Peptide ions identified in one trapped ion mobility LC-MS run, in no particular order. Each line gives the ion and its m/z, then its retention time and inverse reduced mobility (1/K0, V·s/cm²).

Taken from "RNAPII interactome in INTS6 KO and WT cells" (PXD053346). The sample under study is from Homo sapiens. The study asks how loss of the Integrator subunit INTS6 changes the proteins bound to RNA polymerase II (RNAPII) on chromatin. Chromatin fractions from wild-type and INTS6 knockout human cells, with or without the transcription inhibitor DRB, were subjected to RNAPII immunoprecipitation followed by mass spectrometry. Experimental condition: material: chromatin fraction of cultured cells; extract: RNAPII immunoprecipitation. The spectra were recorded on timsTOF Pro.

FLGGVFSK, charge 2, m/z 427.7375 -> 1/K0 0.766, RT 26.0 min
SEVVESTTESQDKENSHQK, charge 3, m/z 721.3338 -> 1/K0 0.905, RT 6.3 min
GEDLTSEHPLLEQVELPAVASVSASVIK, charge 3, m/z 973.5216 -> 1/K0 1.042, RT 41.1 min
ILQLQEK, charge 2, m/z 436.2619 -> 1/K0 0.797, RT 15.9 min
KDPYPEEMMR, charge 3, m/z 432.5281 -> 1/K0 0.764, RT 15.9 min
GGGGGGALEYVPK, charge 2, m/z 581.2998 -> 1/K0 0.883, RT 19.9 min
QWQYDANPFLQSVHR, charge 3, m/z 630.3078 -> 1/K0 0.899, RT 29.9 min
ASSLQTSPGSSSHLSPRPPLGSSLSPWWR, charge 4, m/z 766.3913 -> 1/K0 0.915, RT 29.8 min
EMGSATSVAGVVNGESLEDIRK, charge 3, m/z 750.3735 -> 1/K0 0.973, RT 26.3 min
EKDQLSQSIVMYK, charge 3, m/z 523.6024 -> 1/K0 0.781, RT 20.6 min
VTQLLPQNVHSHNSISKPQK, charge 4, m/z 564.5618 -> 1/K0 0.831, RT 12.5 min
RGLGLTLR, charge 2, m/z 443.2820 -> 1/K0 0.813, RT 17.8 min
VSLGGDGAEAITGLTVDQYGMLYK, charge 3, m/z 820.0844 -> 1/K0 1.049, RT 38.9 min
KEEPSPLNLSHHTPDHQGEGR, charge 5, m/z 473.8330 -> 1/K0 0.788, RT 10.4 min
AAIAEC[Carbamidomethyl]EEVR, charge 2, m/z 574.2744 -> 1/K0 0.882, RT 12.4 min
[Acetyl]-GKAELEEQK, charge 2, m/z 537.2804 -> 1/K0 0.830, RT 11.0 min
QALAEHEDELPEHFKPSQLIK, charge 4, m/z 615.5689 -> 1/K0 0.866, RT 23.1 min
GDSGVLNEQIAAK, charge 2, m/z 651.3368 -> 1/K0 0.914, RT 17.5 min
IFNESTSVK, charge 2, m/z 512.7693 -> 1/K0 0.824, RT 13.7 min
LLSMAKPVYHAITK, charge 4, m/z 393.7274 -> 1/K0 0.739, RT 19.1 min
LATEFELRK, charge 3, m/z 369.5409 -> 1/K0 0.707, RT 17.5 min
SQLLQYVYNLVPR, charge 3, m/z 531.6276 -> 1/K0 0.794, RT 42.7 min
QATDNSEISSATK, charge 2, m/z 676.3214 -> 1/K0 0.926, RT 9.1 min
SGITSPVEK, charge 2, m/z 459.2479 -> 1/K0 0.783, RT 11.9 min
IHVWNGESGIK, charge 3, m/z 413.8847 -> 1/K0 0.768, RT 16.8 min
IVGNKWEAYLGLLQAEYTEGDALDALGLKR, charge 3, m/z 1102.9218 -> 1/K0 1.268, RT 42.7 min
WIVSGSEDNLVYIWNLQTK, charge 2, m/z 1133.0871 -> 1/K0 1.199, RT 42.5 min
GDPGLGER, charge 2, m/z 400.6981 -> 1/K0 0.779, RT 12.7 min
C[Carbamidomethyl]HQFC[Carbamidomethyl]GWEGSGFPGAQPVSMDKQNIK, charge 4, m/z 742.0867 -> 1/K0 0.973, RT 25.0 min
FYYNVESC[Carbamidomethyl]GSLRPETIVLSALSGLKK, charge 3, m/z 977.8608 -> 1/K0 1.186, RT 41.8 min
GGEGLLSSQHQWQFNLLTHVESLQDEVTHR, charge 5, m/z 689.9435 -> 1/K0 0.930, RT 38.4 min
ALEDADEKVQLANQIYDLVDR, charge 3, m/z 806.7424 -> 1/K0 0.910, RT 37.6 min
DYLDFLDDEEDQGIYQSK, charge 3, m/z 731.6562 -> 1/K0 0.902, RT 38.2 min
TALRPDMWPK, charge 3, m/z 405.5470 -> 1/K0 0.776, RT 20.6 min
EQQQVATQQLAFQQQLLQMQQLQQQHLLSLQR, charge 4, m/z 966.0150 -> 1/K0 1.112, RT 39.2 min
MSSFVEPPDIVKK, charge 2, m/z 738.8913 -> 1/K0 1.009, RT 23.3 min
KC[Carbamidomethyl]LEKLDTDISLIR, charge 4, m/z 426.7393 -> 1/K0 0.763, RT 23.4 min
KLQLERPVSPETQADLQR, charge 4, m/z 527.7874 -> 1/K0 0.823, RT 17.3 min
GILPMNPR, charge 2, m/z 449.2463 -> 1/K0 0.795, RT 22.1 min
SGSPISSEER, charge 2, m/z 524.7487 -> 1/K0 0.804, RT 8.9 min